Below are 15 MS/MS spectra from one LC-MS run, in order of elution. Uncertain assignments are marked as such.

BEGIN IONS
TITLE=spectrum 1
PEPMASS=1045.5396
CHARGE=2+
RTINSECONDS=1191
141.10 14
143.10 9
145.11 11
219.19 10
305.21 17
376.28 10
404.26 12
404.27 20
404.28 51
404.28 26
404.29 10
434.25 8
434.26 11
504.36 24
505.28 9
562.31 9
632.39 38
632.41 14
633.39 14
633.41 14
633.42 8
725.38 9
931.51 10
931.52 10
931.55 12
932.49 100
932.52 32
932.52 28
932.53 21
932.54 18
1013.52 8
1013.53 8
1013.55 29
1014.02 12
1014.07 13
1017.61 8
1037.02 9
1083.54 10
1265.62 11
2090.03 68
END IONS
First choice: (itraq8)-EAGYTEQM(ox)VYK(itraq8)F, probability 90%
Protein's organism: Arachis hypogaea
Peak annotations: 305.21 whole tag, 1014.02 precursor-64^2 isotope, 1265.62 b9-64, 1083.54 b7, 562.31 b3, 725.38 b4, 1037.02 precursor-17^2, 505.28 b2, 434.25 b1, 1013.53 precursor-64^2

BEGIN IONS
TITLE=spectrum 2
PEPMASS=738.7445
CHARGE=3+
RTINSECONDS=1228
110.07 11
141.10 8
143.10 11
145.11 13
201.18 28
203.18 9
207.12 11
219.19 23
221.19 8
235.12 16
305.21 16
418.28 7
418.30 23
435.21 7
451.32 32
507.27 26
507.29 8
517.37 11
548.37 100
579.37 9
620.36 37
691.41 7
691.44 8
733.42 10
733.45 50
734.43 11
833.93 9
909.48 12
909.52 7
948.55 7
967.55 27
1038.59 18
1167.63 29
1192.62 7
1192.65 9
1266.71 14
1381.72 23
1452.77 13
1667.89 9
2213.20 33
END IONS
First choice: (itraq8)-SDLLPHAEVDAVDPK(itraq8), probability 99%
Peak annotations: 548.37 y2, 733.45 b4, 620.36 b3, 451.32 y1, 1167.63 b8, 967.55 b6, 507.27 b2, 1381.72 b10, 1038.59 b7, 235.12 int(PH), 305.21 whole tag, 1266.71 b9, 1452.77 b11, 110.07 H immonium, 207.12 int(PH-28), 833.93 b13^2

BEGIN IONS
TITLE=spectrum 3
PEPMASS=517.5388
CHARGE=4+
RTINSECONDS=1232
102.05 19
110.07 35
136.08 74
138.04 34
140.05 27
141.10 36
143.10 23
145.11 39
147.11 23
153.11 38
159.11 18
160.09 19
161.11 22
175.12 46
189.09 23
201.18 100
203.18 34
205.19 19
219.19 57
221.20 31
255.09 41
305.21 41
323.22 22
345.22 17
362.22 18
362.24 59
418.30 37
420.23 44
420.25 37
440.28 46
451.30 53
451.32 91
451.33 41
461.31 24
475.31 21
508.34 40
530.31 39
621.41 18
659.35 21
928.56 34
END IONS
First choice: (itraq8)-DRPALAMIEDAEK(itraq8), probability 90%
Peak annotations: 451.32 y1, 420.23 b1, 530.31 b7^2, 420.25 b5-18^2, 928.56 b6, 102.05 E immonium

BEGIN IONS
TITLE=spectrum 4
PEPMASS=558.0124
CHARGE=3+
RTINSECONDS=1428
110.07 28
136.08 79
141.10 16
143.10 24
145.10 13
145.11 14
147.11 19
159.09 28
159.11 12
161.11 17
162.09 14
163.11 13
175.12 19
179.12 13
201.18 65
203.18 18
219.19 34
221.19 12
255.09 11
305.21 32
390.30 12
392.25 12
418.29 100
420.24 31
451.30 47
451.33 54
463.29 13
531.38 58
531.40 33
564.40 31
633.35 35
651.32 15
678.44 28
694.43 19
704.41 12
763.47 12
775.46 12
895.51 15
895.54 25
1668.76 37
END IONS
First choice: (itraq8)-LLYSNVNLK(itraq8), probability 99%
Peak annotations: 418.29 b1, 136.08 Y immonium, 531.38 b2, 451.33 y1, 305.21 whole tag, 564.40 y2, 678.44 y3, 694.43 b3, 895.51 b5, 390.30 a1, 763.47 b4-18

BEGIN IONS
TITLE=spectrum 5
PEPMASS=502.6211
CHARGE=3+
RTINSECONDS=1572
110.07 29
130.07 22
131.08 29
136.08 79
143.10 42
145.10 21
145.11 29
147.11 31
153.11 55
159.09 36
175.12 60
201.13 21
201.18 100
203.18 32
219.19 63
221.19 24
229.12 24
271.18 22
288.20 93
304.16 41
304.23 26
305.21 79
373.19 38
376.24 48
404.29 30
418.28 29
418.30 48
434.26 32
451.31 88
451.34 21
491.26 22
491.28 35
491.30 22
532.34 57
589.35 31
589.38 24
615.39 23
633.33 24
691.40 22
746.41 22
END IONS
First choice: (itraq8)-LNVELTVEER, probability 99%
Peak annotations: 175.12 y1, 532.34 b2, 418.30 b1, 304.16 y2, 633.33 y5, 746.41 y6

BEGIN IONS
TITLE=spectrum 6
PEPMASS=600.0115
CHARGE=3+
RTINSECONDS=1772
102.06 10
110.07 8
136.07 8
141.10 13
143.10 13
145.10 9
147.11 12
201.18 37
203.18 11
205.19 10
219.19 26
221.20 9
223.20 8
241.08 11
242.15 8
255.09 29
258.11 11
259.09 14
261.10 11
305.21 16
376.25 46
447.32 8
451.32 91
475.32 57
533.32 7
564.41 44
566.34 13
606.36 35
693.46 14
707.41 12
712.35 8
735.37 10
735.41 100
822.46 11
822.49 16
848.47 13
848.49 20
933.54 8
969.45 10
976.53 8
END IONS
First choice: (itraq8)-AVMEIQEELK(itraq8), probability 99%
Peak annotations: 735.41 b4, 451.32 y1, 475.32 b2, 376.25 b1, 564.41 y2, 606.36 b3, 848.49 b5, 305.21 whole tag, 822.49 y4, 693.46 y3, 259.09 int(EE), 707.41 a4, 258.11 int(QE), 241.08 int(EE-18), 102.06 E immonium, 933.54 y5-17, 242.15 int(IQ), 447.32 a2, 976.53 b6

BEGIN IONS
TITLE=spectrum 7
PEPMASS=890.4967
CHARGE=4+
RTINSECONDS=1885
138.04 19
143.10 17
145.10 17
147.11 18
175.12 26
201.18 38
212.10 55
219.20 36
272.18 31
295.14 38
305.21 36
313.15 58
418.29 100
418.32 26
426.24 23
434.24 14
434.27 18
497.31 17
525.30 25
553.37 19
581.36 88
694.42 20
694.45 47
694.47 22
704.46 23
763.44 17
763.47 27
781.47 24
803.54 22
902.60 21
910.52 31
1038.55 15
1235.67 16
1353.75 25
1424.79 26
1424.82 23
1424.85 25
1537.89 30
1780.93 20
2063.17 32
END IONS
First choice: no confident match

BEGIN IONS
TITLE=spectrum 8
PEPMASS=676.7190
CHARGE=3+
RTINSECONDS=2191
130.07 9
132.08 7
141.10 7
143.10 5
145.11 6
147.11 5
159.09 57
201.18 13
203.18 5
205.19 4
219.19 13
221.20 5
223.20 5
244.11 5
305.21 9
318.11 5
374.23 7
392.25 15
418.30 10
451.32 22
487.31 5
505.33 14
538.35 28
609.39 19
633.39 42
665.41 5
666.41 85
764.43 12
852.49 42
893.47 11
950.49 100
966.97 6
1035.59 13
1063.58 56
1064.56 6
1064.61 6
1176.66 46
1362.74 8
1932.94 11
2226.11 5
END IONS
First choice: (itraq8)-SIQMEGLLWGASK(itraq8), probability 99%
Protein's organism: Arachis hypogaea
Peak annotations: 950.49 b6, 666.41 y4, 159.09 W immonium, 1063.58 b7, 1176.66 b8, 852.49 y5, 633.39 b3, 538.35 y2, 451.32 y1, 609.39 y3, 392.25 b1, 505.33 b2, 1035.59 a7, 764.43 b4, 893.47 b5, 305.21 whole tag, 1362.74 b9, 318.11 int(MEG), 487.31 b2-18, 244.11 int(WG)

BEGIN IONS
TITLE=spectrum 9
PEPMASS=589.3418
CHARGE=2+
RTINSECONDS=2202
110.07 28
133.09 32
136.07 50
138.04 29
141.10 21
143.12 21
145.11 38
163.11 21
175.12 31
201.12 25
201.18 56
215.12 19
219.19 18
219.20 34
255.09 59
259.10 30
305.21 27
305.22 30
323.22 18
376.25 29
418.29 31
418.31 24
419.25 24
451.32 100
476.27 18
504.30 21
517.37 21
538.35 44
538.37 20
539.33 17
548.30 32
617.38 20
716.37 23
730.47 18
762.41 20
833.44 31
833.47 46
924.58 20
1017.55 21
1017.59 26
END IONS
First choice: no confident match

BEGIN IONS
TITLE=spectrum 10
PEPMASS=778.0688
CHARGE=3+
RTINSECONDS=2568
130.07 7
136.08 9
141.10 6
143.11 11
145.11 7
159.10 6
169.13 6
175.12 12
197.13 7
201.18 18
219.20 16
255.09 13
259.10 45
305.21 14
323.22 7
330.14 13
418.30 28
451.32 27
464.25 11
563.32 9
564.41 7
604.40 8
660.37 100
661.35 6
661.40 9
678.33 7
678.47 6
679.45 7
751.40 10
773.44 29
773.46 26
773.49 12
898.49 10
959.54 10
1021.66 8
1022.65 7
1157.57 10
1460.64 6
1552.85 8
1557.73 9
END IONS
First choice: (itraq8)-IWM(ox)FSGDTDSVIPVTSTR, probability 50% or (itraq8)-IWM(ox)FSGDTDSVLPVTSTR, probability 50%
I/L variants: identical fragment masses.
Peak annotations under the best match: 660.37 y6, 418.30 b1, 773.46 y7, 175.12 y1, 464.25 y4, 898.49 b4, 751.40 b3, 1157.57 b7, 959.54 y9, 563.32 y5, 1460.64 b10

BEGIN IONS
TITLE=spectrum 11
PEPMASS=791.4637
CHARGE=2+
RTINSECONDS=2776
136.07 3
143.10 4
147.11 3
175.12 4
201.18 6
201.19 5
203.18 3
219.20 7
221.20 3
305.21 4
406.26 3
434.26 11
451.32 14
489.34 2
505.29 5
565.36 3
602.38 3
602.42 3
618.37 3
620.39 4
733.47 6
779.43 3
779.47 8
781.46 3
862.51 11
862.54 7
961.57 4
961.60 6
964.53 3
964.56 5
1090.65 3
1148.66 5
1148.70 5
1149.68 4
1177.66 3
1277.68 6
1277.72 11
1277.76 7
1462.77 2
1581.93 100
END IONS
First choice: (itraq8)-EAIYGLTEILR, probability 90%
Peak annotations: 1581.93 precursor, 434.26 b1, 1148.66 y10, 505.29 b2, 964.56 y8, 175.12 y1, 305.21 whole tag, 406.26 a1, 618.37 b3, 136.07 Y immonium

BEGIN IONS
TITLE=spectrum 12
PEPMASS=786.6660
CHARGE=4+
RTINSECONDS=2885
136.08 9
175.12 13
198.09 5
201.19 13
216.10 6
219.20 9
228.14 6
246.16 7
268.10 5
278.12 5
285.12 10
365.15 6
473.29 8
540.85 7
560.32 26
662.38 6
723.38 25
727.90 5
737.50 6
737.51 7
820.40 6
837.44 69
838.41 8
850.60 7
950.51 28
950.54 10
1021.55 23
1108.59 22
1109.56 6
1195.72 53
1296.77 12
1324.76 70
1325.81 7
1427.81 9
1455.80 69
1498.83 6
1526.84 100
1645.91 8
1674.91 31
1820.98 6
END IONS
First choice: (itraq8)-K(itraq8)LTEDEMAFFSQSALNYSNLAR, probability 99%
Protein's organism: Arachis hypogaea
Peak annotations: 1526.84 b8, 1324.76 b6, 1455.80 b7, 837.44 b9^2, 1195.72 b5, 950.51 y8, 560.32 y5, 723.38 y6, 1021.55 y9, 1108.59 y10, 175.12 y1, 1296.77 a6, 1427.81 a7, 136.08 Y immonium, 473.29 y4, 246.16 y2, 540.85 b4^2, 737.51 b1, 850.60 b2, 820.40 y7-17, 216.10 int(SQ), 1820.98 b10, 278.12 int(NY), 198.09 int(SQ-18)

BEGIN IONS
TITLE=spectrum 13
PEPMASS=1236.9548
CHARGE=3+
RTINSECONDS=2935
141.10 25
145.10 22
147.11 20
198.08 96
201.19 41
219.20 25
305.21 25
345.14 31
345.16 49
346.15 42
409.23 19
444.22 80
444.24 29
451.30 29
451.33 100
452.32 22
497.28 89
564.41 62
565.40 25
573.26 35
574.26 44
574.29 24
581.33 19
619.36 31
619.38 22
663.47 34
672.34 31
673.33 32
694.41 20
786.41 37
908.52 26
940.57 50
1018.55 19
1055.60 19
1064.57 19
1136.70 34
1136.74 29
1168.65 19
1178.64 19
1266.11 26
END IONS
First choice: (ac)-GSK(itraq8)PWLYPAPTYRPLETFWDTDEDAPGPR, probability 60%
Peak annotations: 497.28 y5, 619.36 b3, 1266.11 y22^2, 305.21 whole tag, 1178.64 b7

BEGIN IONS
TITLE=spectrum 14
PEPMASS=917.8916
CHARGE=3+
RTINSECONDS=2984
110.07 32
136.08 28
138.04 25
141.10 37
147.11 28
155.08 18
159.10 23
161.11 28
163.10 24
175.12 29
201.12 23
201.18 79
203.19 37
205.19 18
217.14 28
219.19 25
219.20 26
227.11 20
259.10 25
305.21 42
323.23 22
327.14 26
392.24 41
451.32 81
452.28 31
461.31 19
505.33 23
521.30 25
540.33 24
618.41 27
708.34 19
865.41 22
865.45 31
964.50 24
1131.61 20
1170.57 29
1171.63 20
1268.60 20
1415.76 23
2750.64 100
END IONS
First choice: (itraq8)-SLLYIETADRPGLLVEIIK(itraq8), probability 60%
Peak annotations: 451.32 y1, 305.21 whole tag, 392.24 b1, 136.08 Y immonium, 618.41 b3, 505.33 b2

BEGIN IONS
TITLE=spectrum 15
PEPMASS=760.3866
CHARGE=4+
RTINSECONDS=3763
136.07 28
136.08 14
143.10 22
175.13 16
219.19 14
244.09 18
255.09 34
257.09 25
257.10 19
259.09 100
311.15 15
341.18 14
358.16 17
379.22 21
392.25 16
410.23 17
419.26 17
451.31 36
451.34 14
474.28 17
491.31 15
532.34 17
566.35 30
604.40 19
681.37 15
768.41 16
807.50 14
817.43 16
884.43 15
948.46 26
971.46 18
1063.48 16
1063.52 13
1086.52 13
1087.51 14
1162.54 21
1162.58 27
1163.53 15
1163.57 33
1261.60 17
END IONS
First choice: (itraq8)-SVLGFENEFDLVGGLADSYNLDFGR, probability 60%
Peak annotations: 1163.57 b8-17, 136.07 Y immonium, 604.40 b3, 971.46 y8, 392.25 b1, 491.31 b2, 884.43 y7

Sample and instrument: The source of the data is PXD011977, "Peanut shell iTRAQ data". Organism of origin: Arachis hypogaea. Digestion was done with trypsin. Analysis was carried out on TripleTOF 5600.